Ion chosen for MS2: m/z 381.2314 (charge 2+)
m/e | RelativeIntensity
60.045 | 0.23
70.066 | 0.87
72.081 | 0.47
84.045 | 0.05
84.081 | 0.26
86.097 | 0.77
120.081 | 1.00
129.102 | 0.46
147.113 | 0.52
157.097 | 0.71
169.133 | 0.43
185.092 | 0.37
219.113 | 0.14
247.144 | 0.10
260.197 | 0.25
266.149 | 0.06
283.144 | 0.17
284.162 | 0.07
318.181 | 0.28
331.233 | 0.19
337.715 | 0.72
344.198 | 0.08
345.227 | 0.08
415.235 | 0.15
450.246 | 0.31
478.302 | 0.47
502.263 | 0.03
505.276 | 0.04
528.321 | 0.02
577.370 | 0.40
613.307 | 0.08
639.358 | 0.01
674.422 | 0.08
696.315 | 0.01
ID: SPVFALK (99%)
PTMs: none; Elemental formula: C37H60N8O9; Backbone bonds with an ion: 6 of 6; Organism: Mus musculus; Observed mass: 760.448 Da; Residues whose order the peaks leave open: none
What each peak is: {"imm F": 120.08, "imm P": 70.07, "imm L/I": 86.10, "y6^2": 337.72, "a2": 157.10, "y1": 147.11, "y4": 478.30, "imm V": 72.08, "y1-H2O": 129.10, "y5": 577.37, "b2": 185.09, "internal-VFA": 318.18, "imm K-NH3": 84.08, "y2": 260.20, "a1": 60.05, "y3": 331.23, "internal-PVFA": 415.24, "internal-FA": 219.11, "internal-VF": 247.14, "y6": 674.42, "internal-PVF": 344.20, "b3": 284.16, "b3-H2O": 266.15, "b5": 502.26, "internal-PVFAL": 528.32}

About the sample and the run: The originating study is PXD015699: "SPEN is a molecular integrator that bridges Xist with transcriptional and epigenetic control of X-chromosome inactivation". Organism of origin: Mus musculus. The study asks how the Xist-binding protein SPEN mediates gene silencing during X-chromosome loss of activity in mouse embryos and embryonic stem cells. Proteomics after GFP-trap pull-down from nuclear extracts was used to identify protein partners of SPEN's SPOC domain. Sample conditions: material: nuclear extract; extract: GFP-trap immunoprecipitate. Proteolysis: trypsin. Peptides were fragmented with HCD and the spectra were recorded on Q Exactive HF-X.